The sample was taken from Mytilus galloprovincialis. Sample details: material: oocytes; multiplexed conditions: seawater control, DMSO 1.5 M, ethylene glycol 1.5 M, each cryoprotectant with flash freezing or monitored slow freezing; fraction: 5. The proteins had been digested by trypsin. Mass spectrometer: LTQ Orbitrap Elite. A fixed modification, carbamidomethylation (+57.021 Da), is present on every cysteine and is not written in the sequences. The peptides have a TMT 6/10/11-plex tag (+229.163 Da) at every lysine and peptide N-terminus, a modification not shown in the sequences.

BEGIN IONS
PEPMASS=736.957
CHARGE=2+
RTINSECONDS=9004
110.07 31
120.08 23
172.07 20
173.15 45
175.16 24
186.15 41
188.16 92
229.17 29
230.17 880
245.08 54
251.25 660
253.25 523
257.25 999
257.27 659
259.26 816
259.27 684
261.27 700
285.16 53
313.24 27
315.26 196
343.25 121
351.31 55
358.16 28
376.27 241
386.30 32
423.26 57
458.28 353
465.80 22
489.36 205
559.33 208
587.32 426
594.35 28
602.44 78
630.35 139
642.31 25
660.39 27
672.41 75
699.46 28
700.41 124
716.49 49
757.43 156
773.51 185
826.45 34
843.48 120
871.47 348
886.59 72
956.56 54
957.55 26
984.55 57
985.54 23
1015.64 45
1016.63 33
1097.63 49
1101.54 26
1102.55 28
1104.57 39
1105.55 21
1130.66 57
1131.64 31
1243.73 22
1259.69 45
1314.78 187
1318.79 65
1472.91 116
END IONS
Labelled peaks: 376.27 = y1 +K, 489.36 = y2 +L, 602.44 = y3 +I, 716.49 = y4 +N, 773.51 = y5 +G, 886.59 = y6 +I, 1015.64 = y7 +E, 1130.66 = y8 +D, 343.25 = b1 +I, 458.28 = b2 +D, 587.32 = b3 +E, 700.41 = b4 +I, 757.43 = b5 +G, 871.47 = b6 +N, 984.55 = b7 +I, 1097.63 = b8 +L, 699.46 = y4-NH3, 315.26 = a1, 559.33 = a3, 672.41 = a4, 843.48 = a6, 956.56 = a7, 1472.91 = precursor, 285.16 = internal IGN, 358.16 = internal DEI, 230.17 = whole tag
Leading candidate: IDEIGNILK
Probability correct: 99%
Other possibilities: nothing close
Elemental formula: C61[13C]8H119N13[15N]2O19; Calculated monoisotopic mass: 1471.9016 Da; Intensity explained: 40%; Backbone bonds with an ion: 8 of 8; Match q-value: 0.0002; Source protein: Protocadherin Fat 4 (MGAL_10B040811, A0A8B6CNR6); Position in protein: 3221-3229